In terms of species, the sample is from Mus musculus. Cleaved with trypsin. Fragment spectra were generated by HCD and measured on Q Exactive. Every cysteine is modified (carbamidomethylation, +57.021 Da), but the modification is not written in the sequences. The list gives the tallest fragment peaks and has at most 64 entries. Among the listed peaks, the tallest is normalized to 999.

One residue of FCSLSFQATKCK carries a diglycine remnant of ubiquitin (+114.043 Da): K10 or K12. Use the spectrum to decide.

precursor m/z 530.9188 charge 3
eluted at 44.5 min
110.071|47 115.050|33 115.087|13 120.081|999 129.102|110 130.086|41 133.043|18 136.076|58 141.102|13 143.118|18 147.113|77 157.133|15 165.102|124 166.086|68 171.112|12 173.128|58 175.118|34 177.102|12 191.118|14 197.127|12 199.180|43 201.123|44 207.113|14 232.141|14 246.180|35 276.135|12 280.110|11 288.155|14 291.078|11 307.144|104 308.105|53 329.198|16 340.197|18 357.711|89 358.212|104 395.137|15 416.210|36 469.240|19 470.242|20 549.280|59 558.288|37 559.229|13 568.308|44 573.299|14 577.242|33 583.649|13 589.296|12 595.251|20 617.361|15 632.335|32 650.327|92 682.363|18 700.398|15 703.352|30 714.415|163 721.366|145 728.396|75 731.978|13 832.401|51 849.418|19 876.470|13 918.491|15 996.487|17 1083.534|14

Localization to K10 is in line with y1 at 147.113 and y2 at 307.144; localization to K12 is not. So it is K10: FCSLSFQATK[GG]CK.

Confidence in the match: 99%
Ion assignments:
120.081,F immonium
129.102,y1-H2O
130.086,y1-NH3
133.043,C(cam) immonium
147.113,y1
173.128,internal SL-CO
201.123,internal SL
276.135,internal FQ
280.110,a2
288.155,internal SLS
307.144,y2
308.105,b2
395.137,b3
416.210,y6-H2O++
549.280,y3
577.242,b5-H2O
595.251,b5
650.327,y4
703.352,y5-H2O
721.366,y5
832.401,y6-NH3
849.418,y6
996.487,y7
1083.534,y8